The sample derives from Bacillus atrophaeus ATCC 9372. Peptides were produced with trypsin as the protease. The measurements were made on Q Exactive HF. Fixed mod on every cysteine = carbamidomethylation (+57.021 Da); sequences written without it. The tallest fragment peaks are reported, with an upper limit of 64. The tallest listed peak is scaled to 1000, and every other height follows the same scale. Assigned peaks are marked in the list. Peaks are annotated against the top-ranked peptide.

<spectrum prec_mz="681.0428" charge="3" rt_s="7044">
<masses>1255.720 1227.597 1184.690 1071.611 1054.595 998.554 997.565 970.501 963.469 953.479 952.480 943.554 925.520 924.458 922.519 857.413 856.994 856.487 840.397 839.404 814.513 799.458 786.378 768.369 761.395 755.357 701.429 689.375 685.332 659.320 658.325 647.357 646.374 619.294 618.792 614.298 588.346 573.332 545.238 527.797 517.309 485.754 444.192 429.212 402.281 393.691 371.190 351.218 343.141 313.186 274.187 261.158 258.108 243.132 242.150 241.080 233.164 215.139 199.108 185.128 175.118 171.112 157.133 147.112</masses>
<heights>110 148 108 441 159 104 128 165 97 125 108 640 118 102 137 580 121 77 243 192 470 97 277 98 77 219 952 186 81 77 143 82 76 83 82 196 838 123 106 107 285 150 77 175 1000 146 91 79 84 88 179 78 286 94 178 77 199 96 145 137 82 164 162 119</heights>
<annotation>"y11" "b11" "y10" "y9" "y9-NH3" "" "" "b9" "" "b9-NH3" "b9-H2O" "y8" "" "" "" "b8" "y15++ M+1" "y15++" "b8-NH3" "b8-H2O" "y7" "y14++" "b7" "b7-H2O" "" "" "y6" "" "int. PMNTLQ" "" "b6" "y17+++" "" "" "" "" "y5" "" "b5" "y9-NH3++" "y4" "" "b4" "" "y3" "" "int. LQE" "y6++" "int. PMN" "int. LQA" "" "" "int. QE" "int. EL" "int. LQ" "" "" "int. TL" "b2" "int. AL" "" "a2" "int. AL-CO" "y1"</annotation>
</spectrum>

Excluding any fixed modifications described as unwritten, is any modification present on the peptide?
No.

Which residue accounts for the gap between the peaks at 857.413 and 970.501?
The step is 113.088; leucine or isoleucine (L/I) has residue mass 113.084 and matches it.

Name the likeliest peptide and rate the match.
TPMNTLQALQELIADVRK - 95%